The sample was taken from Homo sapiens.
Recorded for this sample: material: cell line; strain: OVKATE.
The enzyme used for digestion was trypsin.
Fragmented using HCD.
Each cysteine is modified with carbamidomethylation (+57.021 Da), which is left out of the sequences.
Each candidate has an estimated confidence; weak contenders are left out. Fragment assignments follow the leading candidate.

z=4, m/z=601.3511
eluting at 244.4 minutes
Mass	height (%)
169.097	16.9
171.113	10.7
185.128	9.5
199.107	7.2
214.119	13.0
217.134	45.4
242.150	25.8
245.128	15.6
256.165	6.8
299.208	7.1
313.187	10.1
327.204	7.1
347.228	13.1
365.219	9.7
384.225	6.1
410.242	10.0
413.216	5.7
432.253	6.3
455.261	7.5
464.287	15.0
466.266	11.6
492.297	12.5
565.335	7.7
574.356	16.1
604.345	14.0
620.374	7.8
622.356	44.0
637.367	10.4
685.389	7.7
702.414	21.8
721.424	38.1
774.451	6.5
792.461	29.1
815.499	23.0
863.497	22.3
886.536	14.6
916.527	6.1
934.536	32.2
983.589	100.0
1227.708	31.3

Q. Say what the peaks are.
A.
- internal-PA, 169.097
- a2, 171.113
- internal-AL, 185.128
- b2, 199.107
- internal-AAA, 214.119
- internal-PF-CO, 217.134
- internal-LQ, 242.150
- internal-PF, 245.128
- internal-VGV, 256.165
- internal-ALQ, 313.187
- internal-GLVG, 327.204
- y3, 347.228
- internal-PPGL, 365.219
- internal-AALQ, 384.225
- internal-ALQP, 410.242
- internal-PFPA, 413.216
- internal-PPGLV, 464.287
- b5, 466.266
- y9++, 492.297
- b6, 565.335
- y5, 574.356
- b7-H2O, 604.345
- b7, 622.356
- internal-PALQNI, 637.367
- y6-NH3, 685.389
- y6, 702.414
- b8, 721.424
- b9-H2O, 774.451
- b9, 792.461
- y7, 815.499
- b10, 863.497
- y8, 886.536
- b11-H2O, 916.527
- b11, 934.536
- y9, 983.589
- y11, 1227.708

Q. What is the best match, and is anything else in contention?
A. TPPGLVGVAAALQPFPALQNISLK - 0.99

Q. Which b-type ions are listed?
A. b2, b5, b6, b7, b8, b9, b10 and b11.